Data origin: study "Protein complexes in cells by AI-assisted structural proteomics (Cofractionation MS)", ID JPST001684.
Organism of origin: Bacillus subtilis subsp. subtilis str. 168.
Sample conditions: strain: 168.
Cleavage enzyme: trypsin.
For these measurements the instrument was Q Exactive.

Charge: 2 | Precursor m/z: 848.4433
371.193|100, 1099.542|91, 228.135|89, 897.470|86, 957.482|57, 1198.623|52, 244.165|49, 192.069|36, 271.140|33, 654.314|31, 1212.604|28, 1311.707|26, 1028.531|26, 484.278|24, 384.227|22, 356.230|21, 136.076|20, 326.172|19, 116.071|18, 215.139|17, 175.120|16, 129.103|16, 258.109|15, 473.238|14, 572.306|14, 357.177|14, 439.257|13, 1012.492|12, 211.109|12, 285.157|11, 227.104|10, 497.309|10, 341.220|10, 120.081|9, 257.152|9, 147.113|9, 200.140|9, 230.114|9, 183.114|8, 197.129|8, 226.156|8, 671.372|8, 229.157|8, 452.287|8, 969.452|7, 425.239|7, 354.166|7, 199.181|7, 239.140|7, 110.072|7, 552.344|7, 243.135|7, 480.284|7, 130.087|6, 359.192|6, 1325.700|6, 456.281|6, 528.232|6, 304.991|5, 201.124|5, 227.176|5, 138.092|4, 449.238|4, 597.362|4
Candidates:
  LNE(me)LLSDPEVVNDPK, 90%
Calculated monoisotopic mass: 1694.8727 Da | Precursor error: -0.4 ppm | Explained intensity: 61% | Protein's organism: Bacillus subtilis | Stretches of unproven order: L1-N2, P8-E9
Peaks accounted for:
ion	m/z
y1-18	129.10
y1-17	130.09
y1	147.11
internal-LS-18	183.11
internal-LL-28	199.18
a2	200.14
internal-LS	201.12
b2-17	211.11
y2-18	226.16
internal-PE	227.10
internal-LL	227.18
b2	228.14
internal-E(me)L-28	229.16
internal-NE(me)-28	230.11
internal-E(me)L-18	239.14
y2	244.17
internal-E(me)L	257.15
internal-NE(me)	258.11
internal-PEV	326.17
b3-17	354.17
y3	359.19
b3	371.19
internal-PEVV	425.24
y8^2	449.24
a4	456.28
y4	473.24
b4	484.28
y5	572.31
b5	597.36
internal-PEVVND	654.31
y6	671.37
y8	897.47
y9	1012.49
y10	1099.54
y11	1212.60
y12	1325.70